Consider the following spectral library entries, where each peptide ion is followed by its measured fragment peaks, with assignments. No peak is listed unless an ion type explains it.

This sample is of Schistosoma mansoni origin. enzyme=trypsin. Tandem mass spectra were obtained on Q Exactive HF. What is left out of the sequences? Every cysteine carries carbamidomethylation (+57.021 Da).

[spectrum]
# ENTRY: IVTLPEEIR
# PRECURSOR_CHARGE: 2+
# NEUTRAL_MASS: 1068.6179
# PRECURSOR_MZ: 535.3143
MZ | RelativeIntensity | assignment
:--- | :--- | :---
857.474 | 32 | y7
643.340 | 30 | y5
626.316 | 2 | y5-NH3
356.145 | 1 | internal PEE
314.206 | 2 | b3
296.196 | 5 | b3-H2O
288.202 | 5 | y2
213.159 | 6 | b2
185.164 | 15 | a2
175.119 | 15 | y1
158.092 | 2 | y1-NH3
86.097 | 100 | imm. L/I
84.045 | 2 | imm. E-H2O
Est. probability: 0.99